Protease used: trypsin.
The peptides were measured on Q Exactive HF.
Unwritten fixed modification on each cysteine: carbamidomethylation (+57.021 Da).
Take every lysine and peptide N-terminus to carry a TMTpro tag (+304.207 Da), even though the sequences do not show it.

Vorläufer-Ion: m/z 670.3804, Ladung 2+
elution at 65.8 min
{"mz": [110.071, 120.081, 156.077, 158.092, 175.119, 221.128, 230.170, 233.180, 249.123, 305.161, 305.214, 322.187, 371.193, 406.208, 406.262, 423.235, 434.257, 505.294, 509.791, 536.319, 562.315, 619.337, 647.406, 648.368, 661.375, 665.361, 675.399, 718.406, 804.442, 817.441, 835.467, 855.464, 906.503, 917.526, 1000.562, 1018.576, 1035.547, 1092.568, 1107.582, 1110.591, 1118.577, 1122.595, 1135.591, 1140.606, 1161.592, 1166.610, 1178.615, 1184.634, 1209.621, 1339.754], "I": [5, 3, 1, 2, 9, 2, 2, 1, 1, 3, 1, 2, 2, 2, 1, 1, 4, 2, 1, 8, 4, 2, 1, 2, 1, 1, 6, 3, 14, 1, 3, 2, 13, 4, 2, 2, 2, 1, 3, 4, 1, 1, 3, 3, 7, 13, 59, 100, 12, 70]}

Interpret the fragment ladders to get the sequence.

Precursor record: m/z 670.3804 | charge 2+ | neutral mass 1338.746 Da.

We read the y series from the C-terminus, starting from water plus a proton (19.018):
y1 175.119: +156.101 = R
y2 322.187: +147.068 = F
y3 423.235: +101.048 = T
y4 536.319: +113.084 = L/I
y5 665.361: +129.042 = E
y7 835.467: +170.106 = possibly A + V, or G + L/I (order not shown)
y8 906.503: +71.036 = A
Intact peptide (MH+) less the final y ion: 433.25 = E with the terminal +304.21

b series from the N-terminal end, starting value H+ (1.007):
b1 434.257: +433.250 = E with the terminal +304.21
b2 505.294: +71.037 = A
b3 562.315: +57.021 = G
b4 675.399: +113.084 = L/I
b5 804.442: +129.043 = E
b6 917.526: +113.084 = L/I
b7 1018.576: +101.050 = T
How far from the last b ion to MH+ minus water? 303.17 = possibly F + R (order not shown)

It matches EAGIEITFR, which is 1338.747 Da by calculation. The masses do not tell L from I, so that choice is not read from the ladders.

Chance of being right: 99%
Labelled peaks: 120.08 Imm-F, 158.09 y1-NH3, 175.12 y1, 305.16 y2-NH3, 305.21 cleaved tag, 322.19 y2, 371.19 internal AGIE, 406.21 y3-NH3, 406.26 a1, 423.24 y3, 434.26 b1, 505.29 b2, 536.32 y4, 562.32 b3, 647.41 a4, 661.38 prec-H2O++, 665.36 y5, 675.40 b4, 804.44 b5, 835.47 y7, 906.50 y8, 917.53 b6, 1000.56 b7-H2O, 1018.58 b7, 1339.75 prec